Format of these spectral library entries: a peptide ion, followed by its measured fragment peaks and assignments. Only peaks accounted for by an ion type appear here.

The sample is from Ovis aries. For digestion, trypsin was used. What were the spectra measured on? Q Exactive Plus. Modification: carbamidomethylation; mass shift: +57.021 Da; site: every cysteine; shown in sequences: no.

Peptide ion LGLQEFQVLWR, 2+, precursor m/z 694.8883
101.071 / 26 = immonium Q | 120.081 / 100 = immonium F | 143.118 / 26 = a2 | 171.112 / 25 = b2 |
175.119 / 50 = y1 | 242.150 / 18 = internal-LQ | 258.109 / 18 = internal-QE | 284.197 / 14 = b3 |
299.172 / 12 = internal-GLQ | 361.198 / 24 = y2 | 474.283 / 38 = y3 | 573.349 / 28 = y4 |
701.414 / 48 = y5 | 848.477 / 72 = y6 | 977.520 / 100 = y7 | 1088.559 / 20 = y8-NH3 |
1105.578 / 46 = y8 | 1275.687 / 23 = y10
Confidence in the match: almost certain